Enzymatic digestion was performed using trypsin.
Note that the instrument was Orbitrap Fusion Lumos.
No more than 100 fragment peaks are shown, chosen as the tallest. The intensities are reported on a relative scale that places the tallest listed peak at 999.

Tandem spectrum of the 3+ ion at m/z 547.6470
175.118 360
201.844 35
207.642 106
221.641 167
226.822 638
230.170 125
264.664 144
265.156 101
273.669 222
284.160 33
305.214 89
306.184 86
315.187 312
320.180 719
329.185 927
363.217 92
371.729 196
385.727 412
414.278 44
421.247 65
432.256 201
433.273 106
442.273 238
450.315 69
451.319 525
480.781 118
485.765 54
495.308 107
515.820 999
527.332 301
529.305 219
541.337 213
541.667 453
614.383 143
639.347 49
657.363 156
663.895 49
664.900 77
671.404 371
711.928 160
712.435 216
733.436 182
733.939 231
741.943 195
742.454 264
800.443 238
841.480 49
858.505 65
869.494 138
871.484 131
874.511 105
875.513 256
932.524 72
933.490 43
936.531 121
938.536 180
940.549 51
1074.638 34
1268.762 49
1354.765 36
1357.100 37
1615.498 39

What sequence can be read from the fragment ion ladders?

The precursor is at m/z 547.6470, its charge is 3+, and its neutral mass is 1639.919 Da.

y ladder, read from the C-terminal end, beginning with water plus a proton (19.018):
y1 451.319: +432.301 = K(+304.21)
y2 614.383: +163.064 = Y
y3 671.404: +57.021 = G
y4 800.443: +129.039 = E
y5 871.484: +71.041 = A
Step from the final y ion to the whole peptide (MH+): 769.44 = a gap, left open

Starting from a proton (1.007), the b series reads from the N-terminus:
b1 442.273: +441.266 = H with the terminal +304.21
b2 529.305: +87.032 = S
b3 657.363: +128.058 = Q
b5 841.480: +184.117 = possibly A + L/I (order not shown)

The complement of y 871.484 lies 113.09 from b 657.363: L/I

The sequence assigned to this spectrum is [+304.2071]-HSQLAEGYK[+304.2071], and its computed mass is 1639.918 Da. Caveat: nothing in these steps tells L from I.

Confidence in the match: 99%
Explained peaks: b3++ (329.185), b3-H2O++ (320.180), y1 (451.319), b4++ (385.727), y3 (671.404), b1 (442.273), y4 (800.443), b2 (529.305), b1++ (221.641), b3 (657.363), y2 (614.383), y5 (871.484), b2++ (265.156), cleaved tag (305.214), b5++ (421.247), b6++ (485.765), b5 (841.480), b3-H2O (639.347), a1 (414.278)